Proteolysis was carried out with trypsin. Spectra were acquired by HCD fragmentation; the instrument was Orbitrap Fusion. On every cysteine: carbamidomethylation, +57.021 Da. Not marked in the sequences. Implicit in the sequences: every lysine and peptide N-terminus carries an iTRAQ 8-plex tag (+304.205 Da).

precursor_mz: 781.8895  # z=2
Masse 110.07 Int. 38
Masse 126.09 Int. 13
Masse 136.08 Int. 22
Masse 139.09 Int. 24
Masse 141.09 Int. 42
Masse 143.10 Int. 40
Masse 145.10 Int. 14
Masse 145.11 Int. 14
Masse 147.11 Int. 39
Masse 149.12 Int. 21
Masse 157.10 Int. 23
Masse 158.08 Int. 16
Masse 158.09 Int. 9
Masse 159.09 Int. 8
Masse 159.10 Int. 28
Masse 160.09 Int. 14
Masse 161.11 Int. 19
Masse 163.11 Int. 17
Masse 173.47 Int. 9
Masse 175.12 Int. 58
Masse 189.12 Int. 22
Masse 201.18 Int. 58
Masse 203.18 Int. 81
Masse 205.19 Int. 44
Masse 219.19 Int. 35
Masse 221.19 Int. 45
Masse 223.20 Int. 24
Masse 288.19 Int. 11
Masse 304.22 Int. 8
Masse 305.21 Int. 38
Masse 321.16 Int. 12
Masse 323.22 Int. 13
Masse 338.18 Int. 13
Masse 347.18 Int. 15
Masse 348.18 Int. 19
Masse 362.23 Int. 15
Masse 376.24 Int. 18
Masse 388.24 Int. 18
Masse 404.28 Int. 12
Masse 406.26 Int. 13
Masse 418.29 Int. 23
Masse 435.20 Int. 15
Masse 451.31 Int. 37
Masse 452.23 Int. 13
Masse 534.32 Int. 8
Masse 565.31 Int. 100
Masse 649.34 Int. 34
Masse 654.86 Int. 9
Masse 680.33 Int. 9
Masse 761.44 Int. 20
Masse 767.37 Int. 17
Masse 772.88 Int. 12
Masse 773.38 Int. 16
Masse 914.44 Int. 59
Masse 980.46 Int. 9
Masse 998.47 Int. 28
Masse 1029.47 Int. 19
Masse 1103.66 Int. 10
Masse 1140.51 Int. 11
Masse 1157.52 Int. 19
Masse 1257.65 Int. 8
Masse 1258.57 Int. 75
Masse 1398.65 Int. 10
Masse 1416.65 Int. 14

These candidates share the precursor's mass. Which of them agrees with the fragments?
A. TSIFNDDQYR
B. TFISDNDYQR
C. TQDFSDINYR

C. The number of matched b and y ions is 4 for A, 3 for B and 13 for C.

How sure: 0.99
Ion assignments: y4 = 565.31; y7 = 914.44; y1 = 175.12; b3 = 649.34; b6 = 998.47; imm Y = 136.08; y8 = 1029.47; y9 = 1157.52; y6 = 767.37; parent-NH3^2 = 773.38; y3-NH3 = 435.20; b1 = 406.26; y3 = 452.23; y2 = 338.18; parent-H2O^2 = 772.88; y2-NH3 = 321.16; y9-NH3 = 1140.51; y1-NH3 = 158.09; b6-H2O = 980.46; y5 = 680.33; b2 = 534.32